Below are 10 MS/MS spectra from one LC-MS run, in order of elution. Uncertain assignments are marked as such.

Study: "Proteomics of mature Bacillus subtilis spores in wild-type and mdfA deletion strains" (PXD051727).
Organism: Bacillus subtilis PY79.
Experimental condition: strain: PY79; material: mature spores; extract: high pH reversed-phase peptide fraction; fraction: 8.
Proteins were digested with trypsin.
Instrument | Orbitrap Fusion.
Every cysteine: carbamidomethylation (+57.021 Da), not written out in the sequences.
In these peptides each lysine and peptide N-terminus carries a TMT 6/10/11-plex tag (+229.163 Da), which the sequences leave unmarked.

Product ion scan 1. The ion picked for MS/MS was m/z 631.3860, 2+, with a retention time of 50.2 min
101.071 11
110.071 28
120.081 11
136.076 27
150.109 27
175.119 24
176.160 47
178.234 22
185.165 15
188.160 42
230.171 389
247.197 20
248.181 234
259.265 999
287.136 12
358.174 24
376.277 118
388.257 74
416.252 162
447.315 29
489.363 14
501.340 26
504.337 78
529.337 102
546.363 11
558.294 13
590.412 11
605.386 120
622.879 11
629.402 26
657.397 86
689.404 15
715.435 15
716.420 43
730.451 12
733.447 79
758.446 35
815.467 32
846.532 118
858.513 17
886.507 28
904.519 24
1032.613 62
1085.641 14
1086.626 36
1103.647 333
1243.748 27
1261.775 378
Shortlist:
1. WLQTGAK | 0.99
PTMs: only the fixed ones
Formula: C53[13C]8H98N12[15N]2O14
Mass error: -1.7 ppm
Protein: Small ribosomal subunit protein bS16 (rpsP, P21474)
Fragment assignments:
101.071 11 imm. Q
110.071 28 ?
120.081 11 ?
136.076 27 ?
150.109 27 ?
175.119 24 ?
176.160 47 ?
178.234 22 ?
185.165 15 ?
188.160 42 ?
230.171 389 tag ion
247.197 20 ?
248.181 234 ?
259.265 999 ?
287.136 12 internal QTG
358.174 24 internal QTGA
376.277 118 y1
388.257 74 a1
416.252 162 b1
447.315 29 y2
489.363 14 ?
501.340 26 a2
504.337 78 y3
529.337 102 b2
546.363 11 ?
558.294 13 ?
590.412 11 ?
605.386 120 y4
622.879 11 p-NH3²⁺
629.402 26 a3
657.397 86 b3
689.404 15 ?
715.435 15 y5-H2O
716.420 43 y5-NH3
730.451 12 a4
733.447 79 y5
758.446 35 b4
815.467 32 b5
846.532 118 y6
858.513 17 a6
886.507 28 b6
904.519 24 ?
1032.613 62 ?
1085.641 14 ?
1086.626 36 ?
1103.647 333 ?
1243.748 27 ?
1261.775 378 p

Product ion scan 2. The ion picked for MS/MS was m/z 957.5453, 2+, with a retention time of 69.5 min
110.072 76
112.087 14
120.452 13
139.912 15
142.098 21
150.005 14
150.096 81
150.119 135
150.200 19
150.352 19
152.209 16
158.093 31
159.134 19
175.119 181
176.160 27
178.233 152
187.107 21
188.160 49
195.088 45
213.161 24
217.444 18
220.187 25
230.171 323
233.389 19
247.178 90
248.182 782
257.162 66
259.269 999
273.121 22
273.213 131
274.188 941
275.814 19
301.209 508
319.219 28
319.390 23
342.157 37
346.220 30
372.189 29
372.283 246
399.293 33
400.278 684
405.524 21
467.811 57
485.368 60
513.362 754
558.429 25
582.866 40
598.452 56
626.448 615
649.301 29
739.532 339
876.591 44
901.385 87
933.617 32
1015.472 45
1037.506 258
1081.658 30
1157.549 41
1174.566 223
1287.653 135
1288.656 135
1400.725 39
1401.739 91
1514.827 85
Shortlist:
1. AVLLLHGFTGNTADVR picked at isotope +1 | 0.99
PTMs: only the fixed ones
Formula: C83[13C]4H142N23[15N]O24
Protein: Carboxylesterase (est, O32232)
Fragment assignments:
110.072 76 imm. H
112.087 14 imm. R-NH3
120.452 13 ?
139.912 15 ?
142.098 21 ?
150.005 14 ?
150.096 81 ?
150.119 135 ?
150.200 19 ?
150.352 19 ?
152.209 16 ?
158.093 31 y1-NH3
159.134 19 ?
175.119 181 y1
176.160 27 ?
178.233 152 ?
187.107 21 ?
188.160 49 ?
195.088 45 internal HG
213.161 24 internal VL
217.444 18 ?
220.187 25 ?
230.171 323 tag ion
233.389 19 ?
247.178 90 ?
248.182 782 ?
257.162 66 y2-NH3
259.269 999 ?
273.121 22 internal TGN
273.213 131 a1
274.188 941 y2
275.814 19 ?
301.209 508 b1
319.219 28 ?
319.390 23 ?
342.157 37 internal HGF
346.220 30 ?
372.189 29 y3-NH3
372.283 246 a2
399.293 33 ?
400.278 684 b2
405.524 21 ?
467.811 57 ?
485.368 60 a3
513.362 754 b3
558.429 25 ?
582.866 40 ?
598.452 56 a4
626.448 615 b4
649.301 29 ?
739.532 339 b5
876.591 44 b6
901.385 87 ?
933.617 32 b7
1015.472 45 ?
1037.506 258 y10
1081.658 30 ?
1157.549 41 y11-NH3
1174.566 223 y11
1287.653 135 y12
1288.656 135 y12+i
1400.725 39 y13
1401.739 91 y13+i
1514.827 85 ?

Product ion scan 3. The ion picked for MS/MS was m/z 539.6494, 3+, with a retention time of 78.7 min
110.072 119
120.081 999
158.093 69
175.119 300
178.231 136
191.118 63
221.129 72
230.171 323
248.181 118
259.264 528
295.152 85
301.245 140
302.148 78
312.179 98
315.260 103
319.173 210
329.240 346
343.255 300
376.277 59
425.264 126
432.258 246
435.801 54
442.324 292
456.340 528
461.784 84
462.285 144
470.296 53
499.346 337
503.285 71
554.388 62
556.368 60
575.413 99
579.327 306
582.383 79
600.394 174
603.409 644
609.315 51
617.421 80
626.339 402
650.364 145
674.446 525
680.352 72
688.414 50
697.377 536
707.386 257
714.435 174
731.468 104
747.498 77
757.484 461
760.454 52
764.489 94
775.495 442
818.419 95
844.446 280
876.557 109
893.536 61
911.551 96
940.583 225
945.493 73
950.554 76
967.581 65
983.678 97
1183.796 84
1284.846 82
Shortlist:
1. VIGTNLT(-h2o)GAFLGSR | 0.90
PTMs: dehydration on T7
Formula: C70[13C]4H122N19[15N]O20
Mass error: +0.9 ppm
Protein: Glucose 1-dehydrogenase (gdh, P12310)
Fragment assignments:
110.072 119 ?
120.081 999 imm. F
158.093 69 y1-NH3
175.119 300 y1
178.231 136 ?
191.118 63 ?
221.129 72 ?
230.171 323 tag ion
248.181 118 ?
259.264 528 ?
295.152 85 ?
301.245 140 a1
302.148 78 y3-NH3
312.179 98 ?
315.260 103 ?
319.173 210 y3
329.240 346 b1
343.255 300 ?
376.277 59 ?
425.264 126 ?
432.258 246 y4
435.801 54 ?
442.324 292 b2
456.340 528 ?
461.784 84 ?
462.285 144 ?
470.296 53 ?
499.346 337 b3
503.285 71 ?
554.388 62 ?
556.368 60 ?
575.413 99 ?
579.327 306 y5
582.383 79 b4-H2O
600.394 174 b4
603.409 644 ?
609.315 51 ?
617.421 80 ?
626.339 402 ?
650.364 145 y6
674.446 525 ?
680.352 72 ?
688.414 50 ?
697.377 536 ?
707.386 257 y7
714.435 174 b5
731.468 104 ?
747.498 77 ?
757.484 461 ?
760.454 52 ?
764.489 94 ?
775.495 442 ?
818.419 95 ?
844.446 280 ?
876.557 109 ?
893.536 61 b7-NH3
911.551 96 ?
940.583 225 ?
945.493 73 ?
950.554 76 b8-NH3
967.581 65 b8
983.678 97 ?
1183.796 84 ?
1284.846 82 ?

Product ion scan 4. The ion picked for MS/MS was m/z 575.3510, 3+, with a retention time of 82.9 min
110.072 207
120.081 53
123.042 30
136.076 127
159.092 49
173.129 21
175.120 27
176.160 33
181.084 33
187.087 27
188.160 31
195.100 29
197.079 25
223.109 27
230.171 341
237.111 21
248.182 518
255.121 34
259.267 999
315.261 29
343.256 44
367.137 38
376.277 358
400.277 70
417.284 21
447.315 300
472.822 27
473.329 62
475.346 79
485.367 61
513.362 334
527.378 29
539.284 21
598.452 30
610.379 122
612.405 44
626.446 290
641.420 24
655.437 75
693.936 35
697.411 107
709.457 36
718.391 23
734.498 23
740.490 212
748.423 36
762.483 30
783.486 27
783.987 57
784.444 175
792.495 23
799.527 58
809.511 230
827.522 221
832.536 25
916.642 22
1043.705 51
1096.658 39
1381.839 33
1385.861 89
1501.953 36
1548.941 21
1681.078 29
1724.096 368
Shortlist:
1. IGLINSLSSYAK | 0.99
PTMs: only the fixed ones
Formula: C73[13C]8H136N16[15N]2O22
Mass error: +1.5 ppm
Protein: DNA-directed RNA polymerase subunit beta (rpoB, P37870)
Fragment assignments:
110.072 207 ?
120.081 53 ?
123.042 30 ?
136.076 127 imm. Y
159.092 49 ?
173.129 21 ?
175.120 27 ?
176.160 33 ?
181.084 33 ?
187.087 27 ?
188.160 31 ?
195.100 29 ?
197.079 25 ?
223.109 27 ?
230.171 341 tag ion
237.111 21 ?
248.182 518 ?
255.121 34 ?
259.267 999 ?
315.261 29 a1
343.256 44 b1
367.137 38 ?
376.277 358 y1
400.277 70 b2
417.284 21 ?
447.315 300 y2
472.822 27 ?
473.329 62 ?
475.346 79 ?
485.367 61 a3
513.362 334 b3
527.378 29 ?
539.284 21 ?
598.452 30 a4
610.379 122 y3
612.405 44 ?
626.446 290 b4
641.420 24 ?
655.437 75 ?
693.936 35 ?
697.411 107 y4
709.457 36 ?
718.391 23 ?
734.498 23 ?
740.490 212 b5
748.423 36 ?
762.483 30 ?
783.486 27 ?
783.987 57 ?
784.444 175 y5
792.495 23 ?
799.527 58 a6
809.511 230 b6-H2O
827.522 221 b6
832.536 25 ?
916.642 22 ?
1043.705 51 ?
1096.658 39 b9-H2O
1381.839 33 ?
1385.861 89 ?
1501.953 36 ?
1548.941 21 ?
1681.078 29 ?
1724.096 368 ?

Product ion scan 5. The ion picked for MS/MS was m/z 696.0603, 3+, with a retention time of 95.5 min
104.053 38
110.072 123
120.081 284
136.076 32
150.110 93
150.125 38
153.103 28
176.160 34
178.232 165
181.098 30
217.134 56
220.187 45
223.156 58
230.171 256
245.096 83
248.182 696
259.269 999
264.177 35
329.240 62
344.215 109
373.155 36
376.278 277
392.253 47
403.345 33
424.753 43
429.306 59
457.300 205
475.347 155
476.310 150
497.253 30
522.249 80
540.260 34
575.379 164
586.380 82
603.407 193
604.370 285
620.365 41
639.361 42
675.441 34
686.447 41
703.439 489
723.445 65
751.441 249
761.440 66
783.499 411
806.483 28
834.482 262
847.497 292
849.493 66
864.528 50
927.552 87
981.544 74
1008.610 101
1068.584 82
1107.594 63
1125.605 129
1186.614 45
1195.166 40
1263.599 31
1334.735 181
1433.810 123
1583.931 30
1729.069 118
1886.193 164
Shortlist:
1. VFVQMFSGIPM(ox)QVK picked at isotope +1 | 0.95
PTMs: oxidation on M11
Formula: C91[13C]8H159N19[15N]2O23S2
Protein: Uncharacterized protein YpgR (ypgR, P54169)
Fragment assignments:
104.053 38 imm. M
110.072 123 ?
120.081 284 imm. F
136.076 32 ?
150.110 93 ?
150.125 38 ?
153.103 28 ?
176.160 34 ?
178.232 165 ?
181.098 30 ?
217.134 56 ?
220.187 45 ?
223.156 58 ?
230.171 256 tag ion
245.096 83 ?
248.182 696 ?
259.269 999 ?
264.177 35 ?
329.240 62 b1
344.215 109 ?
373.155 36 internal PM(ox)Q
376.278 277 y1
392.253 47 ?
403.345 33 ?
424.753 43 ?
429.306 59 ?
457.300 205 ?
475.347 155 y2
476.310 150 b2
497.253 30 ?
522.249 80 ?
540.260 34 ?
575.379 164 b3
586.380 82 y3-NH3
603.407 193 y3
604.370 285 ?
620.365 41 ?
639.361 42 ?
675.441 34 a4
686.447 41 y4-CH4SO
703.439 489 b4
723.445 65 ?
751.441 249 ?
761.440 66 ?
783.499 411 y5-CH4SO
806.483 28 a5
834.482 262 b5
847.497 292 y5
849.493 66 ?
864.528 50 ?
927.552 87 ?
981.544 74 b6
1008.610 101 ?
1068.584 82 b7
1107.594 63 b8-H2O
1125.605 129 b8
1186.614 45 ?
1195.166 40 ?
1263.599 31 ?
1334.735 181 ?
1433.810 123 ?
1583.931 30 ?
1729.069 118 ?
1886.193 164 ?

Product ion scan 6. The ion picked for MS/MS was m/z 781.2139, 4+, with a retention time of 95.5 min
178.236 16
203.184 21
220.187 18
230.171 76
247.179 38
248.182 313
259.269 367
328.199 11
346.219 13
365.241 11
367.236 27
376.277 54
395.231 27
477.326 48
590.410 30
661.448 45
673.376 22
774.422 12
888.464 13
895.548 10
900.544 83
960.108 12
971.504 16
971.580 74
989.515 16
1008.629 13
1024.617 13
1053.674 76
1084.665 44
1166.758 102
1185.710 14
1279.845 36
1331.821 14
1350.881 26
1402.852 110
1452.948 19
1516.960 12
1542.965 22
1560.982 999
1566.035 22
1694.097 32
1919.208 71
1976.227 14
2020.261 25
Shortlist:
1. SIQDTNTITPQQLINIRPVIASIK | 0.90
PTMs: only the fixed ones
Formula: C133[13C]8H243N35[15N]2O41
Mass error: -0.4 ppm
Protein: DNA-directed RNA polymerase subunit beta (rpoB, P37870)
Fragment assignments:
178.236 16 ?
203.184 21 ?
220.187 18 ?
230.171 76 tag ion
247.179 38 ?
248.182 313 ?
259.269 367 ?
328.199 11 ?
346.219 13 ?
365.241 11 ?
367.236 27 ?
376.277 54 y1
395.231 27 ?
477.326 48 ?
590.410 30 ?
661.448 45 ?
673.376 22 b4
774.422 12 b5
888.464 13 b6
895.548 10 ?
900.544 83 ?
960.108 12 y15²⁺
971.504 16 b7-H2O
971.580 74 ?
989.515 16 b7
1008.629 13 ?
1024.617 13 ?
1053.674 76 ?
1084.665 44 ?
1166.758 102 ?
1185.710 14 ?
1279.845 36 ?
1331.821 14 ?
1350.881 26 ?
1402.852 110 ?
1452.948 19 y11
1516.960 12 ?
1542.965 22 ?
1560.982 999 ?
1566.035 22 y12
1694.097 32 y13
1919.208 71 y15
1976.227 14 ?
2020.261 25 y16

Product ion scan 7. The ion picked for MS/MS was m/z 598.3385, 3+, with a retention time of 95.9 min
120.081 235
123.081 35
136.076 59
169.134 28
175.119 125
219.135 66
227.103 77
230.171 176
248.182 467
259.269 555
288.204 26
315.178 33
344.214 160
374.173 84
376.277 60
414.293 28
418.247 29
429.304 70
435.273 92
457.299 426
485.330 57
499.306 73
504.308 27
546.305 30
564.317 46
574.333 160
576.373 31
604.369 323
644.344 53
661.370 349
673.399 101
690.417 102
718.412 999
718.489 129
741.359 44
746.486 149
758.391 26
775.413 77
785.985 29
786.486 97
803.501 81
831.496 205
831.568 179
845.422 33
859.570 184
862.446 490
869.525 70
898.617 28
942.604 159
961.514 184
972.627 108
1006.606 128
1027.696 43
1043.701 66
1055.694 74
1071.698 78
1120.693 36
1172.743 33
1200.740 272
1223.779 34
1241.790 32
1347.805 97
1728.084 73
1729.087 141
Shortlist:
1. NLFNIVSNPEFLR picked at isotope +1 | 0.99
PTMs: only the fixed ones
Formula: C80[13C]4H131N20[15N]O22
Protein: Putative UDP-glucose 6-dehydrogenase YtcA (ytcA, O34862)
Fragment assignments:
120.081 235 imm. F
123.081 35 ?
136.076 59 ?
169.134 28 ?
175.119 125 y1
219.135 66 ?
227.103 77 internal PE
230.171 176 tag ion
248.182 467 ?
259.269 555 ?
288.204 26 y2
315.178 33 ?
344.214 160 b1
374.173 84 internal PEF
376.277 60 ?
414.293 28 ?
418.247 29 y3-NH3
429.304 70 a2
435.273 92 y3
457.299 426 b2
485.330 57 ?
499.306 73 ?
504.308 27 ?
546.305 30 y4-H2O
564.317 46 y4
574.333 160 ?
576.373 31 a3
604.369 323 b3
644.344 53 y5-NH3
661.370 349 y5
673.399 101 ?
690.417 102 a4
718.412 999 b4
718.489 129 ?
741.359 44 ?
746.486 149 ?
758.391 26 y6-NH3
775.413 77 y6
785.985 29 ?
786.486 97 ?
803.501 81 a5
831.496 205 b5
831.568 179 ?
845.422 33 y7-NH3
859.570 184 ?
862.446 490 y7
869.525 70 ?
898.617 28 ?
942.604 159 ?
961.514 184 y8
972.627 108 ?
1006.606 128 ?
1027.696 43 ?
1043.701 66 ?
1055.694 74 ?
1071.698 78 ?
1120.693 36 ?
1172.743 33 ?
1200.740 272 ?
1223.779 34 ?
1241.790 32 ?
1347.805 97 ?
1728.084 73 ?
1729.087 141 ?

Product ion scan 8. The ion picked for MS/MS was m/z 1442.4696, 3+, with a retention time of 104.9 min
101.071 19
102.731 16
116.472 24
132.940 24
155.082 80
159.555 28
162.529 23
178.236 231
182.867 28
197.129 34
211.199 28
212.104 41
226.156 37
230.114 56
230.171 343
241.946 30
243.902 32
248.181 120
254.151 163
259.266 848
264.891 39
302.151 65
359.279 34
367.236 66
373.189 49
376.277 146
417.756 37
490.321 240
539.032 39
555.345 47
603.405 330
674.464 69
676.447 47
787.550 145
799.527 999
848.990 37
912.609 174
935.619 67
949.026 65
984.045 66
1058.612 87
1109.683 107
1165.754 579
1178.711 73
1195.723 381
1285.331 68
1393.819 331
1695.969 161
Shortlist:
1. SKIFSSSPTPFGAEANTQTSVIDLGYPGVLPVLNK picked at isotope +3 | 0.75
2. SKIFSSSPTPFGAEAN(deam)TQTSVIDLGYPGVLPVLNK picked at isotope +2 | 0.10
A deamidated peptide is hard to tell from a heavier isotope of the unmodified one.
Protein: Aspartyl/glutamyl-tRNA(Asn/Gln) amidotransferase subunit B (gatB, O30509)
Fragment assignments (first sequence):
101.071 19 imm. Q
102.731 16 ?
116.472 24 ?
132.940 24 ?
155.082 80 internal PG
159.555 28 ?
162.529 23 ?
178.236 231 ?
182.867 28 ?
197.129 34 internal PV
211.199 28 ?
212.104 41 internal TQ-H2O
226.156 37 ?
230.114 56 internal TQ
230.171 343 tag ion
241.946 30 ?
243.902 32 ?
248.181 120 ?
254.151 163 internal PGV
259.266 848 ?
264.891 39 ?
302.151 65 internal PFG
359.279 34 ?
367.236 66 internal PGVL
373.189 49 internal PFGA
376.277 146 y1
417.756 37 ?
490.321 240 y2
539.032 39 ?
555.345 47 ?
603.405 330 y3
674.464 69 b2
676.447 47 ?
787.550 145 b3
799.527 999 y5
848.990 37 ?
912.609 174 y6
935.619 67 ?
949.026 65 ?
984.045 66 ?
1058.612 87 ?
1109.683 107 ?
1165.754 579 y9
1178.711 73 ?
1195.723 381 b7
1285.331 68 ?
1393.819 331 b9
1695.969 161 ?

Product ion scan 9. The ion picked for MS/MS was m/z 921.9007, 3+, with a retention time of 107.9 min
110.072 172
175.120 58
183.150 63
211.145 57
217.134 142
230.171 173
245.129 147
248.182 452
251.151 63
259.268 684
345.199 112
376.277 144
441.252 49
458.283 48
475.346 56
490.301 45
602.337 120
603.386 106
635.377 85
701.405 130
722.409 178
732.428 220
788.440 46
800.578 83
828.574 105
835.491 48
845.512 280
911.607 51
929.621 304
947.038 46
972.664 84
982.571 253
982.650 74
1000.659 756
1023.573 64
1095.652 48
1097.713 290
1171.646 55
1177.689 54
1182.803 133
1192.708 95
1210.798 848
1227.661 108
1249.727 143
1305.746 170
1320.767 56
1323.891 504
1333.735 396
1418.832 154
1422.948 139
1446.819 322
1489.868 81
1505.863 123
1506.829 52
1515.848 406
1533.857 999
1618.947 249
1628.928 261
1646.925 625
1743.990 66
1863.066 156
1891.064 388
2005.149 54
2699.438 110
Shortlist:
1. KAGITAPILVLGFTSLSCVK picked at isotope +1 | 0.99
PTMs: only the fixed ones
Formula: C119[13C]12H223N26[15N]3O32S
Protein: Alanine racemase 2 (alr2, P94494)
Fragment assignments:
110.072 172 ?
175.120 58 ?
183.150 63 ?
211.145 57 ?
217.134 142 ?
230.171 173 tag ion
245.129 147 ?
248.182 452 ?
251.151 63 ?
259.268 684 ?
345.199 112 ?
376.277 144 y1
441.252 49 ?
458.283 48 ?
475.346 56 y2
490.301 45 ?
602.337 120 ?
603.386 106 ?
635.377 85 y3
701.405 130 ?
722.409 178 y4
732.428 220 ?
788.440 46 ?
800.578 83 a4
828.574 105 b4
835.491 48 y5
845.512 280 ?
911.607 51 b5-H2O
929.621 304 b5
947.038 46 ?
972.664 84 a6
982.571 253 ?
982.650 74 b6-H2O
1000.659 756 b6
1023.573 64 y7
1095.652 48 ?
1097.713 290 b7
1171.646 55 ?
1177.689 54 ?
1182.803 133 a8
1192.708 95 ?
1210.798 848 b8
1227.661 108 y9
1249.727 143 ?
1305.746 170 ?
1320.767 56 ?
1323.891 504 b9
1333.735 396 ?
1418.832 154 ?
1422.948 139 b10
1446.819 322 ?
1489.868 81 ?
1505.863 123 ?
1506.829 52 ?
1515.848 406 ?
1533.857 999 ?
1618.947 249 ?
1628.928 261 ?
1646.925 625 ?
1743.990 66 ?
1863.066 156 ?
1891.064 388 ?
2005.149 54 ?
2699.438 110 ?

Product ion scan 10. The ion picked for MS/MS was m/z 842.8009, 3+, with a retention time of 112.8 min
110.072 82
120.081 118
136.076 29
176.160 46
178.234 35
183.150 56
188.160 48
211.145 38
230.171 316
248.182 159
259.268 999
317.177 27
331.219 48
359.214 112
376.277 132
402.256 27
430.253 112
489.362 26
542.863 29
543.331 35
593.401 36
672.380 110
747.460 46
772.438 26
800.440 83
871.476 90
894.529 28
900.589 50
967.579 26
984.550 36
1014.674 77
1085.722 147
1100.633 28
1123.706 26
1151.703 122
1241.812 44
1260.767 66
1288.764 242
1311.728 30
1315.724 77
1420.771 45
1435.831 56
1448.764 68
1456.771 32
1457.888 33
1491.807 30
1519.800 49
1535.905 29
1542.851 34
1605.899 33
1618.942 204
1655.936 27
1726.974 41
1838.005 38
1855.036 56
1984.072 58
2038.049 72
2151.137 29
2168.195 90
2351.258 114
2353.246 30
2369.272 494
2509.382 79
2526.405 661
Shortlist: unidentified